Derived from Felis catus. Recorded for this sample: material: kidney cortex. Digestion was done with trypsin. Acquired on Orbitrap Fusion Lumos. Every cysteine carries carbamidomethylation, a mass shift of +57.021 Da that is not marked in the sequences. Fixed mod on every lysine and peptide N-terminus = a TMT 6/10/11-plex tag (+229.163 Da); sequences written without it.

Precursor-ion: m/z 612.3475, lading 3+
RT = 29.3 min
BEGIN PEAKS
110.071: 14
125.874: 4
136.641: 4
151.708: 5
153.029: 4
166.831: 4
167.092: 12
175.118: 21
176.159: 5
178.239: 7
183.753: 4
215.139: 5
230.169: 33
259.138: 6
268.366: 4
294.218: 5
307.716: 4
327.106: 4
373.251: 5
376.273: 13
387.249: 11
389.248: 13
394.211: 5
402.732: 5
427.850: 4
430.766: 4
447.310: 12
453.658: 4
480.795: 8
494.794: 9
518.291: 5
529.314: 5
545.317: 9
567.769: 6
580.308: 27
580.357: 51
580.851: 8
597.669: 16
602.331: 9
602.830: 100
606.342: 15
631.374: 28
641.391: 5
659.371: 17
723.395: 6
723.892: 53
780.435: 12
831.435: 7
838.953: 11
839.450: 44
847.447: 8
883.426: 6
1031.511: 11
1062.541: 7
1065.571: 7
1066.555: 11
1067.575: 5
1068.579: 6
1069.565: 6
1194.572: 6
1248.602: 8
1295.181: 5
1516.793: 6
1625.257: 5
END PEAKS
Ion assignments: 175.118 -> y1 +R, 389.248 -> y3 +IT, 518.291 -> y4 +E, 631.374 -> y5 +I, 847.447 -> y7 +TD, 1062.541 -> y9 +SQ, 1248.602 -> y11 +GE, 294.218 -> b1^2 +K, 387.249 -> b3^2 +GE, 430.766 -> b4^2 +S, 494.794 -> b5^2 +Q, 545.317 -> b6^2 +T, 602.830 -> b7^2 +D, 659.371 -> b8^2 +I, 723.892 -> b9^2 +E, 780.435 -> b10^2 +I, 259.138 -> y2-17, 606.342 -> prec-18^3, 215.139 -> int IT, 230.169 -> tag ion
Ranking:
- KGESQTDIEITR | 99%
Modifications: only the fixed ones; Elemental formula: C72[13C]8H137N19[15N]2O27; Error: +0.3 ppm; Bonds covered: 10 of 11; From protein: T-complex protein 1 subunit gamma (CCT3, A0ABI7XF76); Position in protein: 249-260